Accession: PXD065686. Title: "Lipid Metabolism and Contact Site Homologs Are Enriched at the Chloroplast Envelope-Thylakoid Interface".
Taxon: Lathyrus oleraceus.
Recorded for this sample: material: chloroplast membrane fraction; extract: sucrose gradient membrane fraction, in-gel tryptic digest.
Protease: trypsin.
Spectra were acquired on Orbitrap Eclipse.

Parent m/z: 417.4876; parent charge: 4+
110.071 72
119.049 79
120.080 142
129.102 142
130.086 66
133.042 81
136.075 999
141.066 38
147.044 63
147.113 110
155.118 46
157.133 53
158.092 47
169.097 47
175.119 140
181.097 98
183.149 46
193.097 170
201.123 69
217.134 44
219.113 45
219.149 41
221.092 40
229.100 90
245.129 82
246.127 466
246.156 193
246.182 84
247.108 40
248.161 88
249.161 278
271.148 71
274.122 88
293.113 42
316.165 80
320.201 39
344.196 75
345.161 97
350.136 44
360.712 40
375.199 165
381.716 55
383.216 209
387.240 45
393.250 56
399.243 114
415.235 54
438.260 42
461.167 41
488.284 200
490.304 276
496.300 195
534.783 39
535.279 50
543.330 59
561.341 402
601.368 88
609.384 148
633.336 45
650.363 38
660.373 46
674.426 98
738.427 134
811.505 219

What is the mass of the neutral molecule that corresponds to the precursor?
Using (m/z − 1.00728) × 4, the mass is 1665.921 Da.

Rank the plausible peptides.
YLADAGHKPILLEAR (confident, 99%)

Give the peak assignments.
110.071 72 imm. H
119.049 79 unknown
120.080 142 unknown
129.102 142 unknown
130.086 66 unknown
133.042 81 unknown
136.075 999 imm. Y
141.066 38 unknown
147.044 63 unknown
147.113 110 unknown
155.118 46 unknown
157.133 53 unknown
158.092 47 y(1)-NH3+
169.097 47 unknown
175.119 140 y(1)+
181.097 98 unknown
183.149 46 unknown
193.097 170 unknown
201.123 69 unknown
217.134 44 unknown
219.113 45 unknown
219.149 41 unknown
221.092 40 unknown
229.100 90 unknown
245.129 82 unknown
246.127 466 unknown
246.156 193 y(2)+
246.182 84 unknown
247.108 40 unknown
248.161 88 unknown
249.161 278 a(2)+
271.148 71 unknown
274.122 88 unknown
293.113 42 unknown
316.165 80 unknown
320.201 39 a(3)+
344.196 75 unknown
345.161 97 unknown
350.136 44 unknown
360.712 40 unknown
375.199 165 y(3)+
381.716 55 unknown
383.216 209 unknown
387.240 45 unknown
393.250 56 unknown
399.243 114 unknown
415.235 54 unknown
438.260 42 unknown
461.167 41 unknown
488.284 200 y(4)+
490.304 276 unknown
496.300 195 unknown
534.783 39 unknown
535.279 50 unknown
543.330 59 unknown
561.341 402 unknown
601.368 88 y(5)+
609.384 148 unknown
633.336 45 unknown
650.363 38 unknown
660.373 46 y(12)++
674.426 98 unknown
738.427 134 unknown
811.505 219 y(7)+

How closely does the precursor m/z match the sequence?
Using the theoretical m/z of 417.4873, one obtains an error of +0.6 ppm.

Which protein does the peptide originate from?
Phytoene dehydrogenase (KIW84_052927, A0A9D4WQ12, Pisum sativum), residues 128 to 142.